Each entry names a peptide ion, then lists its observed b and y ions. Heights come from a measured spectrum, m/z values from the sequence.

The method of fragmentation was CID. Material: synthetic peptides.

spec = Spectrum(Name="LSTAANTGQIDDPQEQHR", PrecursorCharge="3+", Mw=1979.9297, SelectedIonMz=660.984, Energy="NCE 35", peaks=[(397.70, 25.9, "y6++"), (444.25, 3.7, "b5"), (455.21, 11.1, "y7++"), (512.73, 7.4, "y8++"), (569.28, 7.4, "y4"), (633.30, 11.1, "y10++"), (712.33, 22.2, "y12++"), (769.35, 70.4, "y13++"), (794.39, 11.1, "y6"), (804.87, 92.6, "y14++"), (840.39, 51.9, "y15++"), (890.91, 100.0, "y16++"), (934.43, 25.9, "y17++")])

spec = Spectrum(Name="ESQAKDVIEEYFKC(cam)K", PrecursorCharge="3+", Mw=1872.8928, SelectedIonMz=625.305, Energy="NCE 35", peaks=[(217.08, 2.0, "b2"), (218.12, 1.0, "y3++"), (291.66, 1.0, "y4++"), (330.15, 1.0, "b6++"), (345.14, 4.0, "b3"), (373.19, 28.0, "y5++"), (379.69, 4.0, "b7++"), (416.18, 9.0, "b4"), (435.24, 17.0, "y3"), (436.23, 5.0, "b8++"), (437.71, 19.0, "y6++"), (500.75, 6.0, "b9++"), (502.23, 24.0, "y7++"), (544.27, 5.0, "b5"), (558.77, 18.0, "y8++"), (565.27, 13.0, "b10++"), (582.31, 100.0, "y4"), (608.31, 57.0, "y9++"), (646.80, 3.0, "b11++"), (659.30, 7.0, "b6"), (665.82, 23.0, "y10++"), (720.34, 9.0, "b12++"), (729.87, 19.0, "y11++"), (745.37, 31.0, "y5"), (758.37, 20.0, "b7"), (765.39, 58.0, "y12++"), (784.39, 5.0, "b13++"), (829.42, 16.0, "y13++"), (864.40, 45.0, "b14++"), (871.45, 14.0, "b8"), (872.93, 10.0, "y14++"), (874.41, 37.0, "y6"), (1000.49, 5.0, "b9"), (1003.46, 22.0, "y7"), (1116.54, 2.0, "y8"), (1129.54, 3.0, "b10")])

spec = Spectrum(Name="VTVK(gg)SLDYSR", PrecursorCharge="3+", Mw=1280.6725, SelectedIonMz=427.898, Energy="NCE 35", peaks=[(175.12, 2.0, "y1"), (201.12, 15.0, "b2"), (213.11, 2.0, "y3++"), (262.15, 6.0, "y2"), (270.62, 4.0, "y4++"), (271.67, 5.0, "b4++"), (300.19, 1.0, "b3"), (315.18, 1.0, "b5++"), (327.17, 4.0, "y5++"), (370.68, 5.0, "y6++"), (371.73, 23.0, "b6++"), (491.75, 14.0, "y7++"), (510.77, 2.0, "b8++"), (540.24, 44.0, "y4"), (541.29, 100.0, "y8++"), (542.33, 12.0, "b4"), (591.81, 15.0, "y9++"), (629.36, 3.0, "b5"), (653.33, 2.0, "y5"), (740.36, 3.0, "y6"), (742.45, 2.0, "b6")])

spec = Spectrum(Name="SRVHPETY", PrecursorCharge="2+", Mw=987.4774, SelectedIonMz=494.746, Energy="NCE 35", peaks=[(182.08, 4.0, "y1"), (240.64, 2.0, "b4++"), (244.14, 2.0, "b2"), (283.13, 18.0, "y2"), (343.21, 2.0, "b3"), (353.69, 24.0, "b6++"), (404.21, 40.0, "b7++"), (412.17, 2.0, "y3"), (451.23, 2.0, "y7++"), (480.27, 100.0, "b4"), (509.22, 43.0, "y4"), (577.32, 2.0, "b5"), (646.28, 1.0, "y5"), (706.36, 22.0, "b6"), (807.41, 1.0, "b7")])

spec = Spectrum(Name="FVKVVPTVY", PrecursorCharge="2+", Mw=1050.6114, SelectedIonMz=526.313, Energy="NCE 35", peaks=[(182.08, 19.0, "y1"), (247.14, 5.0, "b2"), (281.15, 9.0, "y2"), (375.24, 3.0, "b3"), (386.24, 3.0, "b7++"), (435.78, 38.0, "b8++"), (474.31, 5.0, "b4"), (479.25, 100.0, "y4"), (573.38, 93.0, "b5"), (578.32, 3.0, "y5"), (670.43, 1.0, "b6"), (677.39, 4.0, "y6"), (771.48, 19.0, "b7"), (805.48, 10.0, "y7"), (870.54, 47.0, "b8")])

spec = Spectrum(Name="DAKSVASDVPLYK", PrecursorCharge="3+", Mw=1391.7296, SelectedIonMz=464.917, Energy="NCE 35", peaks=[(147.11, 2.2, "y1"), (187.07, 5.6, "b2"), (260.66, 41.1, "y4++"), (286.66, 12.2, "b6++"), (310.18, 6.7, "y2"), (330.17, 11.1, "b7++"), (367.71, 5.6, "y6++"), (387.69, 22.2, "b8++"), (402.20, 3.3, "b4"), (411.22, 48.9, "y7++"), (423.26, 15.6, "y3"), (437.22, 76.7, "b9++"), (446.74, 18.9, "y8++"), (485.75, 1.1, "b10++"), (501.27, 8.9, "b5"), (520.31, 100.0, "y4"), (542.29, 2.2, "b11++"), (572.30, 23.3, "b6"), (603.84, 13.3, "y11++"), (619.38, 13.3, "y5"), (623.82, 8.9, "b12++"), (659.34, 4.4, "b7"), (734.41, 12.2, "y6"), (774.36, 26.7, "b8"), (821.44, 11.1, "y7"), (873.43, 6.7, "b9")])